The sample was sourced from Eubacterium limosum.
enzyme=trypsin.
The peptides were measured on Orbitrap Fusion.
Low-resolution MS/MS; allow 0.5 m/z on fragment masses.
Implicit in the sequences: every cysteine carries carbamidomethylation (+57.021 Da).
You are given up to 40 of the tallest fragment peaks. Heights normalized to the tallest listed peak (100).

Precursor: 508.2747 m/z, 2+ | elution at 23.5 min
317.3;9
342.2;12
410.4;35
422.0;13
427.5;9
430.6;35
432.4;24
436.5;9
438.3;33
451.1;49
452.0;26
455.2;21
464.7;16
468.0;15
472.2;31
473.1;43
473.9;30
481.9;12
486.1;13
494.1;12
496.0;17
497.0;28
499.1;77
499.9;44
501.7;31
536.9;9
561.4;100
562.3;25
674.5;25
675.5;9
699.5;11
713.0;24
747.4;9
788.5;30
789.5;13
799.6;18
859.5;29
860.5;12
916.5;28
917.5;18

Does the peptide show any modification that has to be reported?
Modifications to report: none.

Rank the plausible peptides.
VGANIEDVAK
Conf.: 0.99
Alternatives: nothing close

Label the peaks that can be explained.
| m/z | ion |
|---|---|
| 317.3 | y3 |
| 432.4 | y4 |
| 561.4 | y5 |
| 674.5 | y6 |
| 788.5 | y7 |
| 859.5 | y8 |
| 430.6 | y8^2 |
| 916.5 | y9 |
| 342.2 | b4 |
| 455.2 | b5 |
| 699.5 | b7 |
| 438.3 | b5-17 |
| 499.1 | precursor-18^2 |
| 562.3 | y5 isotope |
| 675.5 | y6 isotope |
| 789.5 | y7 isotope |
| 860.5 | y8 isotope |
| 917.5 | y9 isotope |

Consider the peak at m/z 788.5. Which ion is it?
m/z 788.5 is y7: the last 7 residues (NIEDVAK), charge 1+.

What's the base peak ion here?
What appears at m/z 561.4 is y5, namely the last 5 residues (EDVAK), charge 1+.

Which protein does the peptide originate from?
UDP-glucose 6-dehydrogenase (B2M23_18690, A0AAC9W4R6), residues 229 to 238.